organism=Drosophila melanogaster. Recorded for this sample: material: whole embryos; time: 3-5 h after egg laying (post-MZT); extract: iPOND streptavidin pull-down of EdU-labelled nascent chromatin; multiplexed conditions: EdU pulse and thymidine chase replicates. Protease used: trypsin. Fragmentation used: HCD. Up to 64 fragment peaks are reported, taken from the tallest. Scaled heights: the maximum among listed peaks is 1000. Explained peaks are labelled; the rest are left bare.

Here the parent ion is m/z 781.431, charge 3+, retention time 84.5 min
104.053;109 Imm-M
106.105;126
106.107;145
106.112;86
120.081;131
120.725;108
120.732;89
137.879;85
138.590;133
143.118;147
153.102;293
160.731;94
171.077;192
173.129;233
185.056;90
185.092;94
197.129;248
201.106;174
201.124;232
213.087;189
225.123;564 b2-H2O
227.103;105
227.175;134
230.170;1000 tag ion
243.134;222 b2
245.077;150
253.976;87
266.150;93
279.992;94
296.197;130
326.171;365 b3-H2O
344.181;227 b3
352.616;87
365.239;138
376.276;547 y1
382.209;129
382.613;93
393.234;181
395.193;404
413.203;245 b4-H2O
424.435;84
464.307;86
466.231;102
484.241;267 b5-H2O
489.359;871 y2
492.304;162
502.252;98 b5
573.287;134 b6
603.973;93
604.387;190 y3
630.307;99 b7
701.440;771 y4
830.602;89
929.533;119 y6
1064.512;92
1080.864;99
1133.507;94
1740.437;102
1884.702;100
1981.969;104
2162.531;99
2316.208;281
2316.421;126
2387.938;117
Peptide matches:
- (+42.01)-SLTSAAGIISLLDEPMPDLK(+229.16) 0.99
PTMs: acetylation on the N-terminus and a TMT 6/10/11-plex tag on K20
Theoretical neutral mass: 2341.2654 Da
Backbone bonds with an ion: 10 of 19
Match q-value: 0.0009
Organism: Drosophila melanogaster